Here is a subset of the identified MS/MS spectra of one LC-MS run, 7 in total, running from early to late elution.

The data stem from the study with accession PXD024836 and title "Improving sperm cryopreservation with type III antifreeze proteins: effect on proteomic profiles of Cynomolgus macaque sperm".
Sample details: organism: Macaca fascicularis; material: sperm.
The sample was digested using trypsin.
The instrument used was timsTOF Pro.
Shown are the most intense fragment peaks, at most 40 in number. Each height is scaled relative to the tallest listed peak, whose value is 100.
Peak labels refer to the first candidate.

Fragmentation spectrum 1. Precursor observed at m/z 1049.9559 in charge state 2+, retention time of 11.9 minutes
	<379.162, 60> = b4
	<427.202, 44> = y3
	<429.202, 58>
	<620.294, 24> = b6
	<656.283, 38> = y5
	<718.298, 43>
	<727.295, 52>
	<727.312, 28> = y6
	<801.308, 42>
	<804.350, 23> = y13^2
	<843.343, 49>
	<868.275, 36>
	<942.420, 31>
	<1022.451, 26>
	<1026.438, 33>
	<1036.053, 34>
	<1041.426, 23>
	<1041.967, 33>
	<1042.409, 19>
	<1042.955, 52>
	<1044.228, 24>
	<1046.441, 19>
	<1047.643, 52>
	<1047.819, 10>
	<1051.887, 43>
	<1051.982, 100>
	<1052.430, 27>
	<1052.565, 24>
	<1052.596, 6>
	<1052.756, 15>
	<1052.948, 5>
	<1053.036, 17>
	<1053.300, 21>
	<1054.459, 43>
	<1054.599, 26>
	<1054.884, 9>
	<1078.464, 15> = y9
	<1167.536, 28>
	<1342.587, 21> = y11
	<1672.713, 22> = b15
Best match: GSFSIQHTYHVDANDHDR
How sure: probable, 90%
Mods: none; Error: -13.3 ppm; Precursor neutral mass: 2097.897 Da

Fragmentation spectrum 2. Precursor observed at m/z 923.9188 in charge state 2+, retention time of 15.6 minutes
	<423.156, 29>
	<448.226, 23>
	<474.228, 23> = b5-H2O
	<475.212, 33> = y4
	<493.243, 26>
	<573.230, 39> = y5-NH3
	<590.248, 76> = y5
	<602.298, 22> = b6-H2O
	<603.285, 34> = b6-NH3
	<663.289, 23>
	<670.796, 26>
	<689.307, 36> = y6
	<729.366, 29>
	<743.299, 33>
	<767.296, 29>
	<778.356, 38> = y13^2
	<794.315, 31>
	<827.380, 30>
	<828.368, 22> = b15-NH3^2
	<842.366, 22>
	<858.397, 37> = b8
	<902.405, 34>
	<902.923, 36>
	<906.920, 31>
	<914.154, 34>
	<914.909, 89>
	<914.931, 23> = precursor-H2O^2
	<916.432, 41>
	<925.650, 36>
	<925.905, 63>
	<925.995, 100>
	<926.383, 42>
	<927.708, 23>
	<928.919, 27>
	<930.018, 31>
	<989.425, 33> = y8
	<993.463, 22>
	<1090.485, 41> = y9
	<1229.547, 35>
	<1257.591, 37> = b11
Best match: GSFSIQHTYHVDANDR
How sure: probable, 90%
Mods: none; Error: -8.9 ppm; Precursor neutral mass: 1845.823 Da

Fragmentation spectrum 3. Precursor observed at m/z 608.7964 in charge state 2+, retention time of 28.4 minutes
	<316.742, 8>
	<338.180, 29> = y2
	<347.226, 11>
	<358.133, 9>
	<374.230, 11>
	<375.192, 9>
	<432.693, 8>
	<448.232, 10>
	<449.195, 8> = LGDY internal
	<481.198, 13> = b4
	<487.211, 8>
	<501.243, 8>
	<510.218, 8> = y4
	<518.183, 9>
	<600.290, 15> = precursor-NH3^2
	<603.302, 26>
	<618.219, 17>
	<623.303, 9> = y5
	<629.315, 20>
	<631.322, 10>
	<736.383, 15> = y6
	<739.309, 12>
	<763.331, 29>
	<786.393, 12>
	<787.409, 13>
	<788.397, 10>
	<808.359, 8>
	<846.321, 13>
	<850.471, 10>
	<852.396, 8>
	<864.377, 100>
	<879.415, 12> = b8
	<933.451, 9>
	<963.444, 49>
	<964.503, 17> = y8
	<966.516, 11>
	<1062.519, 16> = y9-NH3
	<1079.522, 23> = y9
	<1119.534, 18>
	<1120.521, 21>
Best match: HDDLLLGDYR
How sure: confident, 99%
Mods: none; Error: -8.3 ppm; Precursor neutral mass: 1215.578 Da

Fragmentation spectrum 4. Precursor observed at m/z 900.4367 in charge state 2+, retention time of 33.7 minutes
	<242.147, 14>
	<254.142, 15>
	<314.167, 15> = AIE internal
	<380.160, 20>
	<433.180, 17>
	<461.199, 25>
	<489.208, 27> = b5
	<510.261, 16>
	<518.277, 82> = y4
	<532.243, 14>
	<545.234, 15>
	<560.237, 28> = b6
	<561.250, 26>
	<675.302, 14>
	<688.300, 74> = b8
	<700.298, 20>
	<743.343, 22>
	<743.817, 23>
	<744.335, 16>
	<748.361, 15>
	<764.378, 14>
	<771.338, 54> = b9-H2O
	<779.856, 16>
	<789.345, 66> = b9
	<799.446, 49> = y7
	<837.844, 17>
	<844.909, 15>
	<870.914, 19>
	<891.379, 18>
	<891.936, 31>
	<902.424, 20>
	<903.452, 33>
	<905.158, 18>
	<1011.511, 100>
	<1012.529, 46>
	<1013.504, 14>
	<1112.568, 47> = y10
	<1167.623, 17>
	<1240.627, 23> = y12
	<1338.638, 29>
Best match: LC[Carbamidomethyl]ASGAGATPDPAIEEIK
How sure: probable, 90%
Mods: carbamidomethylation on C2; Error: -10.1 ppm; Precursor neutral mass: 1798.859 Da

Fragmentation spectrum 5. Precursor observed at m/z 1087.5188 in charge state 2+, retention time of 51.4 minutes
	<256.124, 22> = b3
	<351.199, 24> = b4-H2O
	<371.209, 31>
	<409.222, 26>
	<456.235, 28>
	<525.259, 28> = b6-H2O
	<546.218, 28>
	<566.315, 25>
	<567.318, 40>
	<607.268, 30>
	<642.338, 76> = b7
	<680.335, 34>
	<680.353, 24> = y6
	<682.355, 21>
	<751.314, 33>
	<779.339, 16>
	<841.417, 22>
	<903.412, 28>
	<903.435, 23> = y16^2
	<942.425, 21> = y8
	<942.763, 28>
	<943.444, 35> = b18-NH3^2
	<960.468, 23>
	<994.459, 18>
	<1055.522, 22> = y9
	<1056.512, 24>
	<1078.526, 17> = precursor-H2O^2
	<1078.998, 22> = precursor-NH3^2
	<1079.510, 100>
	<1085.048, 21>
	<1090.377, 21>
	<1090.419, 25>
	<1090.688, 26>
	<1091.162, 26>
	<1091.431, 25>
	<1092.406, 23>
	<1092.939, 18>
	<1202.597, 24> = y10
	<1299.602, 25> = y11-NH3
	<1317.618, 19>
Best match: SPAISSVSENFIFDDGVHPR
How sure: probable, 90%
Mods: none; Error: -9.6 ppm; Precursor neutral mass: 2173.023 Da

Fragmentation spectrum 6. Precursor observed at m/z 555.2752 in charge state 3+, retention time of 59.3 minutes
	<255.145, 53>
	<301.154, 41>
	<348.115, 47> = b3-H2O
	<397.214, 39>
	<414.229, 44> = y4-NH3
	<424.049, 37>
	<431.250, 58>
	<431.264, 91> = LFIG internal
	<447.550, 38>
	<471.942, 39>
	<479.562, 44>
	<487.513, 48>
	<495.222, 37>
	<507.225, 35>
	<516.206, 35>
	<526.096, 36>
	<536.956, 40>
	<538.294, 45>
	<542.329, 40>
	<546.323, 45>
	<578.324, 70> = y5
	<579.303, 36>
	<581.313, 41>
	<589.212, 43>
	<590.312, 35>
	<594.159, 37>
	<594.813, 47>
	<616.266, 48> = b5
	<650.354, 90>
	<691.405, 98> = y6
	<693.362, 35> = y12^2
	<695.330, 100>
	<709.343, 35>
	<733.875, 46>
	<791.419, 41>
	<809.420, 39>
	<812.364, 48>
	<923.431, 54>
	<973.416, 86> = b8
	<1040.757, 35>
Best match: YDSLHLEDLFIGNK
How sure: probable, 90%
Mods: none; Error: -12.9 ppm; Precursor neutral mass: 1662.804 Da

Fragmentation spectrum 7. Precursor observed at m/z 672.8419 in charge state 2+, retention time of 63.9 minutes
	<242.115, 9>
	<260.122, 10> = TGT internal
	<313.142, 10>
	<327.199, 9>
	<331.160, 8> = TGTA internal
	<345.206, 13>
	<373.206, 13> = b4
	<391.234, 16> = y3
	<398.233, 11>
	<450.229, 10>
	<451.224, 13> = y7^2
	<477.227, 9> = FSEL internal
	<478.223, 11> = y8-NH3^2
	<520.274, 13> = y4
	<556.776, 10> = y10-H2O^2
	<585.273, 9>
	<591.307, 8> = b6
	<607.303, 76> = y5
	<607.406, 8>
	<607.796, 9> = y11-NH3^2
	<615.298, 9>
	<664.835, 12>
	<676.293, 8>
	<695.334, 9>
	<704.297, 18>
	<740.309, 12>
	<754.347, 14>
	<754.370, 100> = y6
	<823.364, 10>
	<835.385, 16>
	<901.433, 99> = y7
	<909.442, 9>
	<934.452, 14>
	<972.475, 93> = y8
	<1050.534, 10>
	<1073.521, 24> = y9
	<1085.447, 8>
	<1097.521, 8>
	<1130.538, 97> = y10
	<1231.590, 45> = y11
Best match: ITGTAFFSELMK
How sure: confident, 99%
Mods: none; Error: -7.6 ppm; Precursor neutral mass: 1343.669 Da